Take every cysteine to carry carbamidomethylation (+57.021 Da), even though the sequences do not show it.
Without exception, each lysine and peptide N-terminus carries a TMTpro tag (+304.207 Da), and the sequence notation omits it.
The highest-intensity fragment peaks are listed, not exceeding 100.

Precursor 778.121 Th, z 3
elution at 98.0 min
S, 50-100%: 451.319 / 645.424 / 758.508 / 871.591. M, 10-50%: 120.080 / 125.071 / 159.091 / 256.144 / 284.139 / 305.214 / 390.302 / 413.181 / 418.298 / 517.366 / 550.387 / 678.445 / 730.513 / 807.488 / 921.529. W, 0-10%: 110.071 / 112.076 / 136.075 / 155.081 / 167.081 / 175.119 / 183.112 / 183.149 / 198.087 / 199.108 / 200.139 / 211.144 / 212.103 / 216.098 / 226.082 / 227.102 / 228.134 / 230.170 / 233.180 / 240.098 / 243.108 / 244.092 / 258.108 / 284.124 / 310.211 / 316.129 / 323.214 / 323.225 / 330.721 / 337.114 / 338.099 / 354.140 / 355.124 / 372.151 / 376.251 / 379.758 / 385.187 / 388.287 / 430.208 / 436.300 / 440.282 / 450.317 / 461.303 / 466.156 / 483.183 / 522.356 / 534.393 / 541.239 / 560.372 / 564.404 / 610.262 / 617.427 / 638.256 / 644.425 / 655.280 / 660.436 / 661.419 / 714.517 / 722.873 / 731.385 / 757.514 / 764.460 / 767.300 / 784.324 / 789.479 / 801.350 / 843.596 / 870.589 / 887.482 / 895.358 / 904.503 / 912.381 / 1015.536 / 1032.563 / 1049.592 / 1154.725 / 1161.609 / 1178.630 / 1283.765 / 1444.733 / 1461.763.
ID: IVQILPWEQNEQVK (confidence 0.99)
Molecular formula: C95[13C]14H176N22[15N]4O29 | Share of listed intensity explained: 81% | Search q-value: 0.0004 | Measured neutral mass: 2331.341 Da
Matched peaks: {"W immonium": 159.091, "internal-LP-CO": 183.149, "internal-VQ-CO": 200.139, "internal-LP": 211.144, "internal-NE-CO": 216.098, "internal-NE-H2O": 226.082, "internal-VQ": 228.134, "internal-EQ-H2O": 240.098, "internal-QN": 243.108, "internal-NE": 244.092, "internal-PW-CO": 256.144, "internal-EQ": 258.108, "internal-PW": 284.139, "intact tag": 305.214, "internal-WE": 316.129, "internal-EQN-H2O": 354.140, "internal-EQN": 372.151, "a1": 390.302, "internal-PWE": 413.181, "b1": 418.298, "y1": 451.319, "b2": 517.366, "internal-PWEQ": 541.239, "y2": 550.387, "a3": 617.427, "b3": 645.424, "internal-PWEQN": 655.280, "y3-H2O": 660.436, "y3-NH3": 661.419, "y3": 678.445, "y9-NH3 2+": 722.873, "a4": 730.513, "y9 2+": 731.385, "b4": 758.508, "internal-PWEQNE": 784.324, "y4-H2O": 789.479, "y4": 807.488, "a5": 843.596, "b5": 871.591, "y5-NH3": 904.503, "y5": 921.529, "y6-NH3": 1032.563, "y6": 1049.592, "b7": 1154.725, "y7-NH3": 1161.609, "y7": 1178.630, "b8": 1283.765, "y9-NH3": 1444.733, "y9": 1461.763}

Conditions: The material is from Homo sapiens. Proteolysis was carried out with trypsin. The spectra come from Orbitrap Exploris 480, and fragmentation was by HCD.